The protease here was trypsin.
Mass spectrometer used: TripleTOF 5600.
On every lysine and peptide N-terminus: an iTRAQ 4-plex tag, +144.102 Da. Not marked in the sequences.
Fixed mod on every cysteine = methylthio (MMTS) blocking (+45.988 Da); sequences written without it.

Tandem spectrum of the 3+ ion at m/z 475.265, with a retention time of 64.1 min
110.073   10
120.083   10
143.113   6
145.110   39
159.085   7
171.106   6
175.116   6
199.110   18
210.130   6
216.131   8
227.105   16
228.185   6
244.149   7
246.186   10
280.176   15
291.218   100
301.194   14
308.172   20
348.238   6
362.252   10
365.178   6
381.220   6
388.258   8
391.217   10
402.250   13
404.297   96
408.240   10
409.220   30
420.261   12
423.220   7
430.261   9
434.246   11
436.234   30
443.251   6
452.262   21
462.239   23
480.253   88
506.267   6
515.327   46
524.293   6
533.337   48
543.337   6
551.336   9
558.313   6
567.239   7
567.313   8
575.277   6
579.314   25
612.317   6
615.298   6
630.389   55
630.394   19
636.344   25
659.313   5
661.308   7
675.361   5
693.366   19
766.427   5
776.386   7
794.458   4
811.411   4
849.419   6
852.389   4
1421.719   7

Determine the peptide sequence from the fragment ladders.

The uncharged mass of the precursor at m/z 475.265 (3+) is 1422.773 Da.

y ions: C-terminus first, starting mass water plus a proton (19.018):
y1 291.218: +272.200 = K(+144.10)
y2 404.297: +113.079 = L/I
y3 533.337: +129.040 = E
y4 630.394: +97.057 = P
Remainder from the last y ion to MH+: 793.39 = an open gap

Reading the b ions from the N-terminus, with a proton (1.007) as the start:
b1 308.172: +307.165 = Y with the terminal +144.10
b2 409.220: +101.048 = T
b3 480.253: +71.033 = A
b? 636.344: +156.091 = a gap (could be R, or G + V, in either order)
b? 693.366: +57.022 = G

Joining the ladders at b 693.366 and y 630.394: 101.03 = T

Together the steps give YTA[gap 156.091]GTPELK, with each open stretch written as its mass. Read L as L or I.

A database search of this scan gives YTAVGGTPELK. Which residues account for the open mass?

156.091 Da is VG, whose residues add up to 156.090.
Total: 1422.796 Da calculated, 1422.773 Da from the precursor.

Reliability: near certain
Marked peaks: {"intact tag": 145.110, "a1+": 280.176, "y1+": 291.218, "b1+": 308.172, "a2+": 381.220, "y2+": 404.297, "b2+": 409.220, "a3+": 452.262, "b3-H2O+": 462.239, "b3+": 480.253, "y3-H2O+": 515.327, "y3+": 533.337, "y4+": 630.394, "b5+": 636.344, "b6-H2O+": 675.361, "b6+": 693.366}